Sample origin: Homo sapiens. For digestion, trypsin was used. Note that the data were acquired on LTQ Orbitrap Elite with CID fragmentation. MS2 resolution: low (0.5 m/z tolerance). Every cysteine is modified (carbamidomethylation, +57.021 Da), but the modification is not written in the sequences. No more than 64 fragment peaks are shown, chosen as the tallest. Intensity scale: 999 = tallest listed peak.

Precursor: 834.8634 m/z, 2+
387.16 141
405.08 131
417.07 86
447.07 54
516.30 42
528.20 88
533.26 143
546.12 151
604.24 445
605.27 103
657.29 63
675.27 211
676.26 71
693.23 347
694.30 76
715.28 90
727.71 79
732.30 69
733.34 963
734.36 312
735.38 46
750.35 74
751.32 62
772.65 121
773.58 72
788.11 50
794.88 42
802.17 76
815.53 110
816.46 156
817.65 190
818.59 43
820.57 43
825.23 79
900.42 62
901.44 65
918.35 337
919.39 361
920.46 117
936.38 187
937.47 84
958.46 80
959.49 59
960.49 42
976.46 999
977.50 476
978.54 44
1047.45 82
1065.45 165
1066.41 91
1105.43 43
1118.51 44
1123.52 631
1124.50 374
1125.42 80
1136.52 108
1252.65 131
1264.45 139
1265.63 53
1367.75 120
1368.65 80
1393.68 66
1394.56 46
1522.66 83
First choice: SDVDEFGSVEAQEEK, probability 99%
Modified residues: none
Error: -2.4 ppm
Intensity explained: 84%
Bond coverage: 11 of 14
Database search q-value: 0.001
Source protein: Methylcytosine dioxygenase TET2 (TET2, Q6N021)
Location: 1424-1438
Termini: one end was not made by the enzyme
Matched peaks:
* 387.16 = y3-H2O+
* 405.08 = y3+
* 417.07 = b4+
* 516.30 = y4-NH3+
* 528.20 = b5-H2O+
* 533.26 = y4+
* 546.12 = b5+
* 604.24 = y5+
* 605.27 = y5+ iso1
* 675.27 = b6-H2O+
* 693.23 = b6+
* 694.30 = b6+ iso1
* 715.28 = y6-H2O+
* 732.30 = b7-H2O+
* 733.34 = y6+
* 734.36 = y6+ iso1
* 750.35 = b7+
* 901.44 = y8-H2O+
* 918.35 = b9-H2O+
* 919.39 = y8+
* 920.46 = y8+ iso1
* 936.38 = b9+
* 937.47 = b9+ iso1
* 958.46 = y9-H2O+
* 976.46 = y9+
* 977.50 = y9+ iso1
* 1047.45 = b10-H2O+
* 1065.45 = b10+
* 1066.41 = b10+ iso1
* 1105.43 = y10-H2O+
* 1118.51 = b11-H2O+
* 1123.52 = y10+
* 1124.50 = y10+ iso1
* 1136.52 = b11+
* 1252.65 = y11+
* 1264.45 = b12+
* 1265.63 = b12+ iso1
* 1367.75 = y12+
* 1368.65 = y12+ iso1
* 1393.68 = b13+
* 1394.56 = b13+ iso1
* 1522.66 = b14+